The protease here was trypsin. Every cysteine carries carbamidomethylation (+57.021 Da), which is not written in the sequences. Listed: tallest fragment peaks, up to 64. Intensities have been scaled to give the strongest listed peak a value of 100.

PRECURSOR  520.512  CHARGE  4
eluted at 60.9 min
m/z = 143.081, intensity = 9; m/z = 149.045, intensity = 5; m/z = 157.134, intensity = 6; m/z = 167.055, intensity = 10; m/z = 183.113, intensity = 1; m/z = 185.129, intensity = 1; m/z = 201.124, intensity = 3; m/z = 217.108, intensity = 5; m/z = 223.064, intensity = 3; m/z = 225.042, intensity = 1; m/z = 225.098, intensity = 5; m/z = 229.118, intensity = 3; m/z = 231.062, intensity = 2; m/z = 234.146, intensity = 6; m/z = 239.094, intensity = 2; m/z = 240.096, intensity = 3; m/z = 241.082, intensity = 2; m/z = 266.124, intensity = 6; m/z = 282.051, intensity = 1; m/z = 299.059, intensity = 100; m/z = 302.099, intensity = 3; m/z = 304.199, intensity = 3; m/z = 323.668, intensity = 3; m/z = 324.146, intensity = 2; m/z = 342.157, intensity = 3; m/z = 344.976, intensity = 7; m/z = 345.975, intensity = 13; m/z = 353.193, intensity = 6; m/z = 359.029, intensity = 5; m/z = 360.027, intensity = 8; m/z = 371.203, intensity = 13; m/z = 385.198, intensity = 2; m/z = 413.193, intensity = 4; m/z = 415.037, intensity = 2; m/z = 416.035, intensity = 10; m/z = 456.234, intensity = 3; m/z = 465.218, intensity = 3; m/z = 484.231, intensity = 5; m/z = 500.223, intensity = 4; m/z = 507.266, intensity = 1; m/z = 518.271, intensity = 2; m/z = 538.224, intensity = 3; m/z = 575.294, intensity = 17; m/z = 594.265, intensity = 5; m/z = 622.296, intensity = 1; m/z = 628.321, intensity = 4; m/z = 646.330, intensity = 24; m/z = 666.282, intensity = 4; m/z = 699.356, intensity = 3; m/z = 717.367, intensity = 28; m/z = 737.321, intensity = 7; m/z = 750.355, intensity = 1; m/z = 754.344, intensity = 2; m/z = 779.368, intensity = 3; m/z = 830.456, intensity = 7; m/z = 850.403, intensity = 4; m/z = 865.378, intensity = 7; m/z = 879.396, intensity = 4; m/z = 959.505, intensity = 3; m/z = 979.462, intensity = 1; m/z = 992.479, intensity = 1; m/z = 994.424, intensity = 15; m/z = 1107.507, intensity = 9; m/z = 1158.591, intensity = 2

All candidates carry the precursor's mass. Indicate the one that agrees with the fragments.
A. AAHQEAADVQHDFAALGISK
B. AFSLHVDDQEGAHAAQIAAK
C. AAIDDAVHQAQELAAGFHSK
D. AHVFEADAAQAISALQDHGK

Answer: C
The b and y ions that match come to 3 for A, 0 for B, 11 for C and 0 for D.

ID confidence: 99%
Assigned peaks:
- y_7, 717.367
- y_6, 646.330
- y_5, 575.294
- y_3, 371.203
- b_2, 143.081
- y_8, 830.456
- y_3-H2O, 353.193
- y_2, 234.146
- internal AGFH, 413.193
- y_6-H2O, 628.321
- internal DDA, 302.099
- y_7-H2O, 699.356
- internal HQAQ, 465.218
- y_6 2+, 323.668
- internal GFH, 342.157
- y_4, 518.271
- y_11, 1158.591
- b_10, 992.479